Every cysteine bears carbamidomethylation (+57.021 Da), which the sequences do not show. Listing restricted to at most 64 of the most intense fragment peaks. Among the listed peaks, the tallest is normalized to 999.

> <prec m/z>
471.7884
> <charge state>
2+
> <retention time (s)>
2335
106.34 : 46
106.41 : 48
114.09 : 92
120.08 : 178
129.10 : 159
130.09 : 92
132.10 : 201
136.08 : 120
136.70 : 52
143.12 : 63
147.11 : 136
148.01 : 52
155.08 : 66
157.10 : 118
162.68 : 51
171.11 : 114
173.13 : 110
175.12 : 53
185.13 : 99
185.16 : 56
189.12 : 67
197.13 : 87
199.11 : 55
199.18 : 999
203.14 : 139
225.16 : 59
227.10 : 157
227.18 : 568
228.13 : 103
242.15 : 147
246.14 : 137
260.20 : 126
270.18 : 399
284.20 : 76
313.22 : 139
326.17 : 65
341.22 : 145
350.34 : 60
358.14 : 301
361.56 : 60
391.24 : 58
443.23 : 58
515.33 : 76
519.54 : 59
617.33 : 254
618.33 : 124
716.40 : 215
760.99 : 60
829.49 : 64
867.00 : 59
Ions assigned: 147.11 y1, 260.20 y2, 391.24 y3, 617.33 y5, 716.40 y6, 227.18 b2, 129.10 y1-H2O, 130.09 y1-NH3, 199.18 a2, 326.17 internal VPE, 358.14 internal PEM
Top candidate: ILVPEMIK, probability 99%
Precursor error: +0.3 ppm | Intensity explained: 44% | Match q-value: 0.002 | Residues the ladder does not order: P4-E5

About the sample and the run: Proteolysis: trypsin. Spectra were recorded on Q Exactive HF using HCD fragmentation.